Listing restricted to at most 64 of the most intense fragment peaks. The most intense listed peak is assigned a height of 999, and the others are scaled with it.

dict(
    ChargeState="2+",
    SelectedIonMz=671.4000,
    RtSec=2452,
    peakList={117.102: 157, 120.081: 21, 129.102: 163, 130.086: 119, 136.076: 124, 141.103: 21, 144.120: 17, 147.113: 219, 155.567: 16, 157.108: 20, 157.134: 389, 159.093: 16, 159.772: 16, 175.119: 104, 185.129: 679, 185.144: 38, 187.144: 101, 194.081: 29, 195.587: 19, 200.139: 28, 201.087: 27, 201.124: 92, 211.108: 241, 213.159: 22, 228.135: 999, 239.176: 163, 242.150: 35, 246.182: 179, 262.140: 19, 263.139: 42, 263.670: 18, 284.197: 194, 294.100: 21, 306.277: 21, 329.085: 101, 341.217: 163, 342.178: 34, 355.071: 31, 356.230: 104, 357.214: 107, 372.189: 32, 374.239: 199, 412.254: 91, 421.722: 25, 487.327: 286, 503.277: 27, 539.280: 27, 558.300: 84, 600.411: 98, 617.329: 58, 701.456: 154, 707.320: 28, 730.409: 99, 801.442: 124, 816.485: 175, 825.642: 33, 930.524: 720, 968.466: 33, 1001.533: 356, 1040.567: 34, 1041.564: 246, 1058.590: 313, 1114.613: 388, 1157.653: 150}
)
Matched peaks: y1 147.11, y4 487.33, y5 600.41, y6 701.46, y7 816.49, y8 930.52, b2 228.14, b3 341.22, b4 412.25, y1-18 129.10, y1-17 130.09, a2 200.14
What it could be:
  (+43.01)-AILANDTLAIRK (prob. 99%)
Molecular formula: C58H104N18O18 | Theoretical neutral mass: 1340.7776 Da | Matched intensity: 37% | Precursor neutral mass: 1340.785 Da | Order not fixed by the main ion series: A1-I2, A9-R11

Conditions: Sampled organism(s): Homo sapiens. Peptides were fragmented with HCD.